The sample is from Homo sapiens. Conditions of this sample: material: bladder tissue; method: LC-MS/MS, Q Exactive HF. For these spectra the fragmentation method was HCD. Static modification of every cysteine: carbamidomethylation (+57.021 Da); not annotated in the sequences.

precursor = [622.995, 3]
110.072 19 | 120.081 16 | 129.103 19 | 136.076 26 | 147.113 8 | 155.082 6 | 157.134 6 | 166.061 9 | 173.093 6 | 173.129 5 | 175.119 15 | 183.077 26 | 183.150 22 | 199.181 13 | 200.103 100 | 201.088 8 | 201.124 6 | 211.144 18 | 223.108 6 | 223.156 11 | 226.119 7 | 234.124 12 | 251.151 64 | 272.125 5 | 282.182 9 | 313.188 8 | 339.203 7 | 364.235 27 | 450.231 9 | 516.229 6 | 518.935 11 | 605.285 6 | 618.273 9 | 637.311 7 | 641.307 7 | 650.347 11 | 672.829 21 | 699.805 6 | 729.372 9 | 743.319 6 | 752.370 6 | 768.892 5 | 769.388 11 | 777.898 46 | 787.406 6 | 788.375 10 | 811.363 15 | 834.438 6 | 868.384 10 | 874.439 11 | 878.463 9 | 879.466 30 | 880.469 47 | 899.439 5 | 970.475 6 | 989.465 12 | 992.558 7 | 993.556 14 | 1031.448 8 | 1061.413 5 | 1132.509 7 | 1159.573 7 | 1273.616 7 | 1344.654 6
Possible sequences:
1. AQIPLANGLDSHSITSSR [confident, 99%]
Molecular formula: C78H131N25O28 | Monoisotopic mass: 1865.9595 Da | Intensity explained: 46% | Bonds covered: 12 of 17 | Stretches of unproven order: A1-Q2, G8-L9, S13-I14, T15-S17
Explained peaks:
- 175.119: y1+
- 450.231: y4+
- 650.347: y6+
- 787.406: y7+
- 874.439: y8+
- 989.465: y9+
- 1159.573: y11+
- 1273.616: y12+
- 637.311: y12++
- 1344.654: y13+
- 672.829: y13++
- 729.372: y14++
- 777.898: y15++
- 518.935: y15+++
- 834.438: y16++
- 200.103: b2+
- 313.188: b3+
- 768.892: y15-H2O++
- 183.077: b2-NH3+
- 173.129: int(SI-CO)
- 183.150: int(IP-CO)
- 201.124: int(SI)
- 211.144: int(IP)
- 282.182: int(PLA)
- 339.203: int(QIP)
- 110.072: H immonium